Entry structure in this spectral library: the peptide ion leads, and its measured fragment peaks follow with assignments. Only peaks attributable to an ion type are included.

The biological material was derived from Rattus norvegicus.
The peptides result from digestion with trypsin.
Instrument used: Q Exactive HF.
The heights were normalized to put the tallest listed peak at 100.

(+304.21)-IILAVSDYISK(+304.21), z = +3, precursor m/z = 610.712
715.5035;100%(b4) 538.3518;81%(y2) 644.4665;56%(b3) 136.0757;52%(imm. Y) 1016.6313;43%(b7) 531.3824;27%(b2) 651.4359;24%(y3) 451.3206;23%(y1)
814.5727;20%(b5) 418.2984;16%(b1) 814.5008;5%(y4) 305.2145;5%(cleaved tag) 1179.6937;4%(b8) 901.6041;4%(b6) 998.6199;4%(b7-H2O) 251.1027;4%(int(DY-CO))
284.1239;3%(int(VSD-H2O)) 883.5942;3%(b6-H2O) 390.3036;3%(a1) 929.5253;3%(y5) 1016.5571;3%(y6) 171.1128;3%(int(AV)) 366.1295;2%(int(SDY)) 143.1179;2%(int(AV-CO))
302.1346;2%(int(VSD)) 203.0662;2%(int(SD)) 1151.7015;2%(a8) 520.3412;2%(y2-H2O) 201.1233;2%(int(IS)) 687.5089;1%(a4) 786.5765;1%(a5) 279.0974;1%(int(DY))
373.1717;1%(int(AVSD)) 616.4722;1%(a3) 187.1075;1%(int(VS)) 169.0970;1%(int(VS-H2O))
Certainty: 0.99

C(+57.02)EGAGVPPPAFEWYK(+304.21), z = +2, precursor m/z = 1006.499
1438.7686;100%(y9) 1341.7161;89%(y8) 1244.6635;35%(y7) 800.4623;19%(y3) 614.3831;15%(y2) 451.3197;13%(y1) 929.5048;11%(y4) 546.2338;10%(a6)
347.1018;9%(b3) 1076.5734;9%(y5) 290.0806;7%(b2) 475.1603;6%(b5) 639.3138;6%(int(PPPAFE)) 1147.6111;5%(y6) 363.2025;4%(int(PPPA)) 195.1127;4%(int(PP))
510.2707;3%(int(PPPAF)) 542.2610;3%(int(PPAFE)) 316.1297;3%(int(EW)) 418.1389;3%(b4) 262.0855;3%(a2) 305.2144;3%(cleaved tag) 457.1499;3%(b5-H2O) 413.2176;3%(int(PPAF))
445.2078;3%(int(PAFE)) 167.1178;3%(int(PP-CO)) 556.2180;3%(b6-H2O) 169.0970;2%(int(PA)) 728.3394;2%(int(PPAFEW)) 574.2282;2%(b6) 266.1497;2%(int(PPA))
Certainty: 0.99

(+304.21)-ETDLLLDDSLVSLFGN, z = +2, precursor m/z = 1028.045
876.4993;100%(b5) 763.4156;52%(b4) 989.5836;48%(b6) 1306.6704;29%(b9) 1288.6598;26%(b9-H2O) 650.3316;17%(b3) 120.0808;16%(imm. F) 1219.6385;13%(b8)
1104.6102;12%(b7) 337.1507;9%(y3) 201.1233;7%(int(SL)) 1419.7552;7%(b10) 173.1284;6%(int(SL-CO)) 344.1450;6%(int(LDD)) 1401.7428;5%(b10-H2O) 190.0822;5%(y2)
300.0826;5%(int(DDS-H2O)) 1587.8418;4%(b12-H2O) 318.0932;4%(int(DDS)) 305.2144;4%(cleaved tag) 434.2569;4%(b1) 187.1076;4%(int(VS)) 233.1650;3%(int(LF-CO)) 229.1181;3%(int(DL))
431.1767;3%(int(LDDS)) 848.5070;3%(a5) 205.0972;3%(int(FG)) 261.1599;2%(int(LF)) 348.1917;2%(int(SLF)) 535.3025;2%(b2) 1391.7654;2%(a10) 457.2301;2%(int(LLDD))
173.0554;2%(y2-NH3) 169.0969;2%(int(VS-H2O))
Certainty: 0.99

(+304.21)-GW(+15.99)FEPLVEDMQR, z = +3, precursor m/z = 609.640
987.4929;100%(y8) 120.0807;100%(imm. F) 777.3560;93%(y6) 564.3098;78%(b2) 840.4210;67%(b4) 678.2876;57%(y5) 711.3784;48%(b3) 183.1491;45%(int(PL-CO))
890.4397;44%(y7) 434.2178;34%(y3) 362.2359;30%(b1) 683.3839;27%(a3) 211.1441;23%(int(PL)) 549.2451;22%(y4) 175.1189;21%(y1) 812.4266;16%(a4)
305.2145;13%(cleaved tag) 822.4103;11%(b4-H2O) 1116.5352;10%(y9) 693.3677;10%(b3-H2O) 536.3150;8%(a2) 286.1510;8%(y2-NH3) 277.1184;6%(int(FE)) 1098.5240;6%(y9-H2O)
970.4677;5%(y8-NH3) 344.1450;5%(int(VED)) 554.2812;5%(int(PLVED)) 310.2125;4%(int(PLV)) 660.2775;4%(y5-H2O) 303.1776;4%(y2)
Certainty: 0.90

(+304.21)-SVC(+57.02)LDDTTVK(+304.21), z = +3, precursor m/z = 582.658
451.3198;100%(y1) 651.3455;76%(b3) 550.3884;53%(y2) 491.3148;47%(b2) 879.4561;25%(b5) 651.4359;23%(y3) 994.4833;22%(b6) 764.4294;22%(b4)
392.2464;16%(b1) 1178.5686;12%(b8-H2O) 305.2143;11%(cleaved tag) 623.3506;10%(a3) 173.1283;8%(int(TV-CO)) 1077.5211;7%(b7-H2O) 389.1488;6%(int(C(+57.02)LD)) 752.4838;6%(y4)
463.3199;6%(a2) 229.1181;5%(int(LD)) 736.4346;5%(a4) 473.3041;5%(b2-H2O) 246.1270;5%(int(C(+57.02)L-CO)) 1095.5308;4%(b7) 344.1450;4%(int(LDD)) 867.5092;4%(y5)
231.0609;3%(int(DD)) 201.1233;3%(int(TV)) 217.0819;3%(int(DT)) 504.1757;3%(int(C(+57.02)LDD)) 199.0713;3%(int(DT-H2O)) 274.1219;3%(int(C(+57.02)L)) 434.2563;3%(y5^2) 964.5269;2%(y6-H2O)
982.5372;2%(y6)
Certainty: 0.99